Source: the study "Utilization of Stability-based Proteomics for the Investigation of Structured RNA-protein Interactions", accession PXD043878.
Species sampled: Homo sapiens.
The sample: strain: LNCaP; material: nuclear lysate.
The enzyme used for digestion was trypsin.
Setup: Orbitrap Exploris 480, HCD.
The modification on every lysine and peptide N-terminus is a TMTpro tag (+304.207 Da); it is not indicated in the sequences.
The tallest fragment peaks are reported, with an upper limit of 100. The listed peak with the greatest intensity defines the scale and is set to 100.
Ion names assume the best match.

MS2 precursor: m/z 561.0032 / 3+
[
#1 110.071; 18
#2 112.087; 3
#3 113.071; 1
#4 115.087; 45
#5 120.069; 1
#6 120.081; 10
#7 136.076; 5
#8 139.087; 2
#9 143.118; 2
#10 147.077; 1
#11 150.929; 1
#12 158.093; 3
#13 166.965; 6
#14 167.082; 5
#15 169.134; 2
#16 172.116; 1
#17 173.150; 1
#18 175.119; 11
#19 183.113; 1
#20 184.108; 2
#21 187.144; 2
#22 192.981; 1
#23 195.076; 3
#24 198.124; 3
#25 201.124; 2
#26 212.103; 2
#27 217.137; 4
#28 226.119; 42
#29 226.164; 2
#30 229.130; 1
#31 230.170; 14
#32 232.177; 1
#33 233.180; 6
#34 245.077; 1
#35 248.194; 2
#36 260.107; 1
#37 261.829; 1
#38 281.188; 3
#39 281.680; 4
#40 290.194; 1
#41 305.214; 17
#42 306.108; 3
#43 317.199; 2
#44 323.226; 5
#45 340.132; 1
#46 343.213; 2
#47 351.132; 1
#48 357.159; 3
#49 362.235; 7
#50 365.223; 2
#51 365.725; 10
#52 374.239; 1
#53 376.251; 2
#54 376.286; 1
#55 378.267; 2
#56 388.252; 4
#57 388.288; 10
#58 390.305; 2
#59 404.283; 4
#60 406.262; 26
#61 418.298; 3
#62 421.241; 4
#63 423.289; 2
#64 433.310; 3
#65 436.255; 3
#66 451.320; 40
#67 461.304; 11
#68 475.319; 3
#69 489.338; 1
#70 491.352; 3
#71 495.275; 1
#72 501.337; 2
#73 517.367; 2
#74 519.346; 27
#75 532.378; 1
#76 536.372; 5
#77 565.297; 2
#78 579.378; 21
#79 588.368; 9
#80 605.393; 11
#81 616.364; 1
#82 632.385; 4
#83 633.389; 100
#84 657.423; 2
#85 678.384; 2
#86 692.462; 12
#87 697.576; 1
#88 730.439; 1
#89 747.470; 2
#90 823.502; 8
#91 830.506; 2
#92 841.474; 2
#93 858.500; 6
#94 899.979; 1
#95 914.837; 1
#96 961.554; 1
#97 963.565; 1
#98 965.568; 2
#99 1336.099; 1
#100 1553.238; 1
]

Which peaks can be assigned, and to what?
184.108 is int(NP-CO) | 198.124 is int(PQ-CO) | 212.103 is int(NP) | 226.119 is int(PQ) | 226.164 is y(1) 2+ | 260.107 is int(QM) | 281.680 is y(2)-NH3 2+ | 290.194 is y(2) 2+ | 305.214 is intact tag | 357.159 is int(PQM) | 378.267 is a(1) | 406.262 is b(1) | 433.310 is y(1)-H2O | 451.320 is y(1) | 491.352 is a(2) | 501.337 is b(2)-H2O | 519.346 is b(2) | 579.378 is y(2) | 605.393 is a(3) | 616.364 is b(3)-NH3 | 633.389 is b(3) | 692.462 is y(3) | 730.439 is b(4) | 823.502 is y(4) | 830.506 is a(5) | 841.474 is b(5)-NH3 | 858.500 is b(5)

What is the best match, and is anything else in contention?
TLNPQMLQK, confident, 99%

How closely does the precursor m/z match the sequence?
We calculate m/z 561.0036, so the error is -0.7 ppm.

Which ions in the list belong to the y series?
y1, y2, y3 and y4.

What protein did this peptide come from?
Protein SDA1 homolog (SDAD1, Q9NVU7), residues 441 to 449.

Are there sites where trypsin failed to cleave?
Zero.